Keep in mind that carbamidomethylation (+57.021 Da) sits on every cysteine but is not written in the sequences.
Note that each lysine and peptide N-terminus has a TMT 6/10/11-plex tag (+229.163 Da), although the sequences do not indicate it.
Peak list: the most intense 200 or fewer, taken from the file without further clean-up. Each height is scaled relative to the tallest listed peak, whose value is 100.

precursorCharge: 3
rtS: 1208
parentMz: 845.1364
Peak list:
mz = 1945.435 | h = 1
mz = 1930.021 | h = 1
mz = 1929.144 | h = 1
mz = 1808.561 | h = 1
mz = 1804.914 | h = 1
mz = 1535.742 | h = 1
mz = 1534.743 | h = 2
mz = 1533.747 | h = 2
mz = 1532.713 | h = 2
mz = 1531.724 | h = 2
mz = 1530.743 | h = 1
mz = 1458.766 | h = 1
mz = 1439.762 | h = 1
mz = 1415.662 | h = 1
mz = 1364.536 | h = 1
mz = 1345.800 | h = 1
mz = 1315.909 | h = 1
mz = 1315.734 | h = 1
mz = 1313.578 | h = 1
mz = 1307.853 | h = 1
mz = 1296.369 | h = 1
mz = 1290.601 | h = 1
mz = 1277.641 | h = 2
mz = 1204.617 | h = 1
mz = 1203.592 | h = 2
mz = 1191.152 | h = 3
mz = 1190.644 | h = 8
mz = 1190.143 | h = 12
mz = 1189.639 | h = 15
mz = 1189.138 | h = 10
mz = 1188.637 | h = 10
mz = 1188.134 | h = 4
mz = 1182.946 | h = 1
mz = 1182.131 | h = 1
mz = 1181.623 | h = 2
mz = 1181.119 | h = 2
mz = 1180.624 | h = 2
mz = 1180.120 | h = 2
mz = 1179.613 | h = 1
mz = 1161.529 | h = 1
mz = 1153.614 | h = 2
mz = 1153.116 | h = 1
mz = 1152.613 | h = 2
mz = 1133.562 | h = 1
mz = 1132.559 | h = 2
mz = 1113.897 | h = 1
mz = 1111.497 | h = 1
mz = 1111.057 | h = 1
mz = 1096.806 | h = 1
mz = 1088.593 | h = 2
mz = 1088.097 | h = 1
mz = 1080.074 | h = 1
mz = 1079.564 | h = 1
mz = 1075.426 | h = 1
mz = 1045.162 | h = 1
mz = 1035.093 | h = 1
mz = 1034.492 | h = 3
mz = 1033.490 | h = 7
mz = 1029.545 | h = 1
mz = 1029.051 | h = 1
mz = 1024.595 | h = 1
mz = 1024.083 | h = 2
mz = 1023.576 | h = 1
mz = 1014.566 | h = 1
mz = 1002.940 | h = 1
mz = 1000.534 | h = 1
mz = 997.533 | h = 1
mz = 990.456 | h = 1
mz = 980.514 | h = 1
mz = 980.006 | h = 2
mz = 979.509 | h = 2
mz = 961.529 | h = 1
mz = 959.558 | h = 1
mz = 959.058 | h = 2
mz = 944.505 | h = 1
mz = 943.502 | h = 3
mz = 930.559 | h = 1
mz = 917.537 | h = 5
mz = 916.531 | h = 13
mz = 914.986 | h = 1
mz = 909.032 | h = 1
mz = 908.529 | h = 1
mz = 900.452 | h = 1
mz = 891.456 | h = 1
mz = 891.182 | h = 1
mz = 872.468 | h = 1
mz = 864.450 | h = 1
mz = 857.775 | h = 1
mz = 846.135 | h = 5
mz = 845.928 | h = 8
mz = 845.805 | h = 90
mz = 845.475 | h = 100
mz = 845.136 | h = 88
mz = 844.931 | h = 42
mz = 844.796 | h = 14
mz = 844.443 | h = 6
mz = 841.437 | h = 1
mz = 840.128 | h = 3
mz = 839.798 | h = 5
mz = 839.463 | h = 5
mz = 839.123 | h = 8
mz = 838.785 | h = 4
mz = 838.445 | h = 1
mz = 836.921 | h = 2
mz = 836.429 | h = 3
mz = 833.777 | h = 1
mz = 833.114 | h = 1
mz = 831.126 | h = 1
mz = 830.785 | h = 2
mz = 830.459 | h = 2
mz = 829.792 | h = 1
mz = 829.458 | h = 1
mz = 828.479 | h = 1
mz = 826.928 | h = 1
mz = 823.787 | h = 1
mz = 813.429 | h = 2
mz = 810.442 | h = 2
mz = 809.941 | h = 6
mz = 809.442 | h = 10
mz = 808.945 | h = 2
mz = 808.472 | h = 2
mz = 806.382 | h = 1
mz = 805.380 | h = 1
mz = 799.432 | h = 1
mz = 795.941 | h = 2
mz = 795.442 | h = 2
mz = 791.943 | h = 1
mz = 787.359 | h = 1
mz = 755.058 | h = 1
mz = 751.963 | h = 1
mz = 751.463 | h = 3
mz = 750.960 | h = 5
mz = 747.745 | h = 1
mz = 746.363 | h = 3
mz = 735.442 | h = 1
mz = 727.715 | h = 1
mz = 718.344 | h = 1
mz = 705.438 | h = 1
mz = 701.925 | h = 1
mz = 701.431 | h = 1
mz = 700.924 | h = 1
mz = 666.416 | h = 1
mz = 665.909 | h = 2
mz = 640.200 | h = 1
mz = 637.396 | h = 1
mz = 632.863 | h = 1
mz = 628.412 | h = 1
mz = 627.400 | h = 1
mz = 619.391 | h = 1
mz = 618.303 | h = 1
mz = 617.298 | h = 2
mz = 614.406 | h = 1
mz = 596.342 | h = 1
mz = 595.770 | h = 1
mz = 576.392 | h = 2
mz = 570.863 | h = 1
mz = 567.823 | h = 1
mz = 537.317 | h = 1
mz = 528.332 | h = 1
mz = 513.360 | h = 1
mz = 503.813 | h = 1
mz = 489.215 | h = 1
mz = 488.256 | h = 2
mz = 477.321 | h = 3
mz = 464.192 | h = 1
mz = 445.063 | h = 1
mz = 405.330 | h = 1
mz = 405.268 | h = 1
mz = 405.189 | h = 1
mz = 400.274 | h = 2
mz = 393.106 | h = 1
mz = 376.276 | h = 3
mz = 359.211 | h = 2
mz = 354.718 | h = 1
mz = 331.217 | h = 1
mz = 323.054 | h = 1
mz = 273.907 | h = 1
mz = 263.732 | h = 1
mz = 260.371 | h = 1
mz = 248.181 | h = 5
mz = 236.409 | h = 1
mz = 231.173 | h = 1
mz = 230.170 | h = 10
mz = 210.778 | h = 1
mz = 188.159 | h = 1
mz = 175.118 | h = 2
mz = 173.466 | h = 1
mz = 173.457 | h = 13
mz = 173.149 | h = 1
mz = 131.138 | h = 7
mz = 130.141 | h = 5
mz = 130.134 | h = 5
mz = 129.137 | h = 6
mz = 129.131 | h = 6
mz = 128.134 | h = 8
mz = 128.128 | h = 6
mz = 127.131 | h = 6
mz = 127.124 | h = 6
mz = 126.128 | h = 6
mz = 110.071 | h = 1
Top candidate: EEETSIDVAGKPNEVTK
Estimated probability: 0.99
Modified residues: only the fixed ones | Chemical formula: C101[13C]12H188N23[15N]3O38 | Theoretical neutral mass: 2532.3891 Da | Precursor error: -0.7 ppm | Matched intensity: 61% | Source protein: Monocarboxylate transporter 1 (SLC16A1, P53985) | Residues: 463-479 | Species: Homo sapiens | Neutral mass: 2532.387 Da | Residues whose order the peaks leave open: P12-N13
Peak labels: 376.276 (y1), 477.321 (y2), 576.392 (y3), 705.438 (y4), 916.531 (y6), 637.396 (y7++), 665.909 (y8++), 701.431 (y9++), 750.960 (y10++), 808.472 (y11++), 908.529 (y13++), 959.058 (y14++), 1023.576 (y15++), 1088.097 (y16++), 359.211 (b1), 488.256 (b2), 617.298 (b3), 718.344 (b4), 805.380 (b5), 1033.490 (b7), 1132.559 (b8), 1203.592 (b9), 809.442 (b11++), 914.986 (b13++), 979.509 (b14++), 1029.051 (b15++), 1079.564 (b16++), 1014.566 (y15-H2O++), 787.359 (b5-H2O), 900.452 (b6-H2O), 331.217 (a1), 845.136 (precursor+++), 230.170 (whole tag), 126.128 (reporter), 127.124 (reporter), 127.131 (reporter), 128.128 (reporter), 128.134 (reporter), 129.131 (reporter), 129.137 (reporter), 130.134 (reporter), 130.141 (reporter), 131.138 (reporter), 231.173 (whole tag isotope), 618.303 (b3 isotope), 666.416 (y8++ isotope), 751.463 (y10++ isotope), 751.963 (y10++ 2nd isotope), 806.382 (b5 isotope), 809.941 (b11++ isotope), 810.442 (b11++ 2nd isotope), 845.475 (precursor+++ isotope), 845.805 (precursor+++ 2nd isotope), 846.135 (precursor+++ 3rd isotope), 909.032 (y13++ isotope), 917.537 (y6 isotope), 959.558 (y14++ isotope), 980.006 (b14++ isotope), 980.514 (b14++ 2nd isotope), 1024.083 (y15++ isotope), 1029.545 (b15++ isotope), 1034.492 (b7 isotope), 1080.074 (b16++ isotope), 1088.593 (y16++ isotope), 1133.562 (b8 isotope)

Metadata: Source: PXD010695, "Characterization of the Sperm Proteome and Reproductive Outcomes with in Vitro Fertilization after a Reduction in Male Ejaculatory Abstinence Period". The sample was prepared from Homo sapiens. Recorded for this sample: material: sperm from semen; clinical group: normal. Proteolytic enzyme: trypsin. Spectra from Orbitrap Fusion, fragmentation method HCD.